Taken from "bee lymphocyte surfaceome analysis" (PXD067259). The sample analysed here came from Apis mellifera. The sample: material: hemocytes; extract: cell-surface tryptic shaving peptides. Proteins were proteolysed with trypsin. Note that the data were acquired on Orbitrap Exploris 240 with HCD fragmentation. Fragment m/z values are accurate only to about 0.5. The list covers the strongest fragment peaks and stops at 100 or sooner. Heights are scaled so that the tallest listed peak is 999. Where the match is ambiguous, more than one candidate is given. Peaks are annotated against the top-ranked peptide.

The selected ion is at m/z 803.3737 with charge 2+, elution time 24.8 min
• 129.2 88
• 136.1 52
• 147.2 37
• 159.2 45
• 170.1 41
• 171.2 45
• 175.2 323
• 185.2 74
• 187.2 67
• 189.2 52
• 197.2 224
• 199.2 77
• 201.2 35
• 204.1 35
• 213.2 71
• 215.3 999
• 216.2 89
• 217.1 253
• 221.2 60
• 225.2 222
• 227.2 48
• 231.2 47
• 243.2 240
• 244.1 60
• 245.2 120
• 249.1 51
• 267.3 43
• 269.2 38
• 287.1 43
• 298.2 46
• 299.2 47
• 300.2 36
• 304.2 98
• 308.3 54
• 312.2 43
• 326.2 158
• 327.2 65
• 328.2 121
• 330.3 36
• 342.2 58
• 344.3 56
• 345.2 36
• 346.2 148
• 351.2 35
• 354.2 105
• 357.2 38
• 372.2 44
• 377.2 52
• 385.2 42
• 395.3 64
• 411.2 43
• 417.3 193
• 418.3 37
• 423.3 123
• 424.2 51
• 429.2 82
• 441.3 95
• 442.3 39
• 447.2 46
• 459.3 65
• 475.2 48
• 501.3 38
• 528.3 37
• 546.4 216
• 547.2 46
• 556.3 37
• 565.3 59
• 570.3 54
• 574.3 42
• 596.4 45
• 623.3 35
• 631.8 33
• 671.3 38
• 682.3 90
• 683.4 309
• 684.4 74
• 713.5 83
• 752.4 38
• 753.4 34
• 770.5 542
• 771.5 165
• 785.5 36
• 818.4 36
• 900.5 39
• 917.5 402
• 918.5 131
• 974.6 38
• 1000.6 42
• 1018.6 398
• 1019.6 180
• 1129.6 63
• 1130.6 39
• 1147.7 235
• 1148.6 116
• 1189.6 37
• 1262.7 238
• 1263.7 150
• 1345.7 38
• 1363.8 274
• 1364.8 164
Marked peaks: y1 175.2 | y2 304.2 | y3 417.3 | y4 546.4 | y5 683.4 | y6 770.5 | y7 917.5 | y8 1018.6 | y9 1147.7 | y10 1262.7 | y11 1363.8 | y11++ 682.3 | b2 243.2 | b3 344.3 | b4 459.3 | b10 1189.6 | y2-NH3 287.1 | y4-H2O 528.3 | y6-H2O 752.4 | y7-NH3 900.5 | y8-H2O 1000.6 | y9-H2O 1129.6 | y11-H2O 1345.7 | b2-H2O 225.2 | b3-H2O 326.2 | b4-H2O 441.3 | b5-H2O 570.3 | b6-H2O 671.3 | b7-H2O 818.4 | a2 215.3 | y3 M+1 418.3 | y4 M+1 547.2 | y5 M+1 684.4 | y6 M+1 771.5 | y7 M+1 918.5 | y8 M+1 1019.6 | y9 M+1 1148.6 | y10 M+1 1263.7 | y11 M+1 1364.8
Peptide candidates: {"ELTDETFSHELER": 0.99}
PTMs: none
Elemental formula: C68H104N18O27
Theoretical neutral mass: 1604.7318 Da
Error: +0.6 ppm
Intensity explained: 64%
Bonds covered: 11 of 12
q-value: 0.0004
From protein: Protein disulfide-isomerase (LOC409911, A0A7M7TFL1)
Location: 25-37
Protein's organism: Apis mellifera